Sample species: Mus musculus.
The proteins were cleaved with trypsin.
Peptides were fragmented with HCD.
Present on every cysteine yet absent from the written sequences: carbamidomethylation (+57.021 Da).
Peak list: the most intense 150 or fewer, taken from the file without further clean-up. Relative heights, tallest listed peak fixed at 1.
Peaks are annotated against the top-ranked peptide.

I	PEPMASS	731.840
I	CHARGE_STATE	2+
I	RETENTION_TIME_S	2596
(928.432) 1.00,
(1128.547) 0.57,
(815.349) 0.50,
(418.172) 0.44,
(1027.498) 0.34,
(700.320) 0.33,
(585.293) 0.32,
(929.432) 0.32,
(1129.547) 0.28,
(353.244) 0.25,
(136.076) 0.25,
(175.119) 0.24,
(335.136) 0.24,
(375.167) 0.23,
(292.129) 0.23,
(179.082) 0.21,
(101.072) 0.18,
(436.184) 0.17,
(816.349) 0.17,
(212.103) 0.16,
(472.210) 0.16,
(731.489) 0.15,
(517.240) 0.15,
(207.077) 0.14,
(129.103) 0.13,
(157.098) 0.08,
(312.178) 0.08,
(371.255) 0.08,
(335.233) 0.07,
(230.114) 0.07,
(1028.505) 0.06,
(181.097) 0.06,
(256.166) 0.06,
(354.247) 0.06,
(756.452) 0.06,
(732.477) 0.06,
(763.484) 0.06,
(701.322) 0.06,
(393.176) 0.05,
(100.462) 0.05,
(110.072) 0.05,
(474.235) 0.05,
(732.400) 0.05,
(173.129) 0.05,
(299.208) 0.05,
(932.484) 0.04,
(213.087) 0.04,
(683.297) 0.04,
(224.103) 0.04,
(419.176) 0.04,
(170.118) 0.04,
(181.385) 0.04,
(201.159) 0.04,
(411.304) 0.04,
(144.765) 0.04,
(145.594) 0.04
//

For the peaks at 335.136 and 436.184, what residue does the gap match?
With a residue mass of 101.048, threonine (T) matches the gap of 101.048.

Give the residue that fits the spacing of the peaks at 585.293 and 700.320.
The difference is 115.027, which corresponds to aspartate (D), residue mass 115.027.

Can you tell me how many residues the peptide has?
It has 11 residues.

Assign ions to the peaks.
ion	m/z
y1 +R	175.119
y2 +H	312.178
y3 +C	472.210
y4 +I	585.293
y5 +D	700.320
y6 +D	815.349
y7 +I	928.432
y8 +V	1027.498
y9 +T	1128.547
b1 +[Carbamyl]-Y	207.077
b2 +Q	335.136
b3 +T	436.184
y5-NH3	683.297
b3-H2O	418.172
b4-H2O	517.240
a1	179.082
int QT-H2O	212.103
int QT	230.114
immonium Q	101.072
immonium H	110.072
immonium Y	136.076
b3-H2O iso1	419.176
y5 iso1	701.322
y6 iso1	816.349
y7 iso1	929.432
y8 iso1	1028.505
y9 iso1	1129.547

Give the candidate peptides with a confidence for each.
{"[Carbamyl]-YQTVIDDICHR": "90%"}

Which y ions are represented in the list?
y1, y2, y3, y4, y5, y6, y7, y8 and y9.

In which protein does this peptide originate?
Squalene synthase (Fdft1, P53798), residues 139 to 149.

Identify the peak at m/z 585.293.
The ion y4 gives the peak at m/z 585.293; it corresponds to the last 4 residues (ICHR), charge 1+.

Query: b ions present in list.
b1, b2 and b3.